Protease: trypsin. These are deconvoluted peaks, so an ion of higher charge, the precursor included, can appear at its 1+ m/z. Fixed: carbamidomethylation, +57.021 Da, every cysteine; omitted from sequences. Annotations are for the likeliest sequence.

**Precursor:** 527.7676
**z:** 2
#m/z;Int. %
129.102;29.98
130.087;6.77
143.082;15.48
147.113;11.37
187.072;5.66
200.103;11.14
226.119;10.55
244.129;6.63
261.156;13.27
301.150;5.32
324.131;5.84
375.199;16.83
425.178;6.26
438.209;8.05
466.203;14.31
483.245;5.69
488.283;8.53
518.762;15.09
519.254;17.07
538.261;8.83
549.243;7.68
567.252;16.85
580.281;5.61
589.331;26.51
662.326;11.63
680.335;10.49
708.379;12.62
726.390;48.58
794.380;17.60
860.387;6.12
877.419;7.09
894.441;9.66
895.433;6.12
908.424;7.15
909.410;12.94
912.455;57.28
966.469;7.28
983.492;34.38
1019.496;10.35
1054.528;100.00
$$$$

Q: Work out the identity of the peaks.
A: y1+ +K 147.113; y2+ +N 261.156; y3+ +N 375.199; y4+ +I 488.283; y5+ +T 589.331; y6+ +H 726.390; y8+ +GE 912.455; y9+ +A 983.492; b2+ +AA 143.082; b3+ +G 200.103; b5+ +EH 466.203; b6+ +T 567.252; b7+ +I 680.335; b8+ +N 794.380; b9+ +N 908.424; y1-H2O+ 129.102; y1-NH3+ 130.087; y2-NH3+ 244.129; y6-H2O+ 708.379; y8-H2O+ 894.441; y8-NH3+ 895.433; y9-NH3+ 966.469; y9-H2O++ 483.245; b6-H2O+ 549.243; b7-H2O+ 662.326; a5+ 438.209; parent-H2O++ 518.762; parent-NH3++ 519.254; parent+ 1054.528; internal GE 187.072; internal GEH 324.131; internal GEHT 425.178

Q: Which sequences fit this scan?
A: AAGEHTINNK (prob. 99%)

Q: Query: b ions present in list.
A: b2, b3, b5, b6, b7, b8 and b9.

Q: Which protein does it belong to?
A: RNA-binding protein squid isoform X1 (LOC118269745, A0A9R0EKE2, Spodoptera frugiperda), residues 101 to 110 (other genes whose proteins hold it: 2).